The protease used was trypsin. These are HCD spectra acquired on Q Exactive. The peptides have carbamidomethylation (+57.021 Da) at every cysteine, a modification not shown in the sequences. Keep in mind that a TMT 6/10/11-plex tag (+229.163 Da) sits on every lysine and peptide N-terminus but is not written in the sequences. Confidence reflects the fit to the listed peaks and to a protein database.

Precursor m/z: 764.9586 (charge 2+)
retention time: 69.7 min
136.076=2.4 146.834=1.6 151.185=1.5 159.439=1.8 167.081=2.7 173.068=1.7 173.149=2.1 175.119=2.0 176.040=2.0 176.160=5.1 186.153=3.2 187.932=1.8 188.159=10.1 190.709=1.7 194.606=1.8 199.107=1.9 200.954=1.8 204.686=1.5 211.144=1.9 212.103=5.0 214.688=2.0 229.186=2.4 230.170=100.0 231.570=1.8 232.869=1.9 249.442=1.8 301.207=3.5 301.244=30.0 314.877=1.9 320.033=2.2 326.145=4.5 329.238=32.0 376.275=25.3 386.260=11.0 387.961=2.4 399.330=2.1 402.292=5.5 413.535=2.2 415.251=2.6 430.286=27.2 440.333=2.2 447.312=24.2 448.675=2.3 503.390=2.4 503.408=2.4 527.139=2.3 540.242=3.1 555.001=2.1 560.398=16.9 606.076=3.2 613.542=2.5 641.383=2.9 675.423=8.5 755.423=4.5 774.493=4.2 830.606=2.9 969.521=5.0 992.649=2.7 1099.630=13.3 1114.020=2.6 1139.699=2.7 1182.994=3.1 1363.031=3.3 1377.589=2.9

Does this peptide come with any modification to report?
None to report.

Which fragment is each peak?
  376.275 y1 +K
  447.312 y2 +A
  560.398 y3 +I
  675.423 y4 +D
  774.493 y5 +V
  1099.630 y8 +PNN
  329.238 b1 +V
  430.286 b2 +T
  641.383 b4 +PN
  755.423 b5 +N
  969.521 b7 +VD
  301.244 a1
  402.292 a2
  199.107 internal TP
  212.103 internal PN
  326.145 internal PNN
  540.242 internal PNNVD
  230.170 tag ion

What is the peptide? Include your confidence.
* VTPNNVDIAK 0.99

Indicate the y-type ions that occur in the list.
y1, y2, y3, y4, y5 and y8.